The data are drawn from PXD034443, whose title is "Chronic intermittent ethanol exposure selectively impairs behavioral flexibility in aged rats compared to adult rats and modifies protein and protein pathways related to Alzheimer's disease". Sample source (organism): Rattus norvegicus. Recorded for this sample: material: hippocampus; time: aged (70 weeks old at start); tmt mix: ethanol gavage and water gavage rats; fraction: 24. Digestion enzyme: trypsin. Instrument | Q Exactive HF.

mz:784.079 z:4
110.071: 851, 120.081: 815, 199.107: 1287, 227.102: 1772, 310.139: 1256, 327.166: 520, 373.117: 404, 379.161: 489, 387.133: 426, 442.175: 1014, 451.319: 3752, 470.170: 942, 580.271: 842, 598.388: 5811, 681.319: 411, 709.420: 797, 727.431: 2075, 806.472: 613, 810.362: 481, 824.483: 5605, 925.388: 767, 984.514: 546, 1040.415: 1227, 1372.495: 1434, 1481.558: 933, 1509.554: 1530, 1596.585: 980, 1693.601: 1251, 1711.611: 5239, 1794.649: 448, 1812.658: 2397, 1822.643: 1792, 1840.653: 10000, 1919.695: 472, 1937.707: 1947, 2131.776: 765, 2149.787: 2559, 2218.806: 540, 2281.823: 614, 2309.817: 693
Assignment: (+304.21)-C(+57.02)DTEDDC(+57.02)GDHSDEPPDC(+57.02)PEFK(+304.21) - 0.99
Theoretical neutral mass: 3132.2880 Da | Matched intensity: 95% | Bond coverage: 16 of 20 | Source protein: Prolow-density lipoprotein receptor-related protein 1 (Lrp1, G3V928) | Protein positions: 3354-3374 | Neutral mass: 3132.287 Da
Explained peaks:
110.071: 851 <immonium H>, 120.081: 815 <immonium F>, 199.107: 1287 <internal EP-CO>, 227.102: 1772 <internal EP>, 310.139: 1256 <internal PPD>, 327.166: 520 <?>, 373.117: 404 <internal PDC(+57.02)>, 379.161: 489 <?>, 387.133: 426 <internal C(+57.02)PE>, 442.175: 1014 <?>, 451.319: 3752 <y1>, 470.170: 942 <internal PPDC(+57.02)>, 580.271: 842 <b2>, 598.388: 5811 <y2>, 681.319: 411 <b3>, 709.420: 797 <y3-H2O>, 727.431: 2075 <y3>, 806.472: 613 <y4-H2O>, 810.362: 481 <b4>, 824.483: 5605 <y4>, 925.388: 767 <b5>, 984.514: 546 <y5>, 1040.415: 1227 <b6>, 1372.495: 1434 <b9>, 1481.558: 933 <a10>, 1509.554: 1530 <b10>, 1596.585: 980 <b11>, 1693.601: 1251 <b12-H2O>, 1711.611: 5239 <b12>, 1794.649: 448 <?>, 1812.658: 2397 <a13>, 1822.643: 1792 <b13-H2O>, 1840.653: 10000 <b13>, 1919.695: 472 <b14-H2O>, 1937.707: 1947 <b14>, 2131.776: 765 <b16-H2O>, 2149.787: 2559 <b16>, 2218.806: 540 <?>, 2281.823: 614 <a17>, 2309.817: 693 <b17>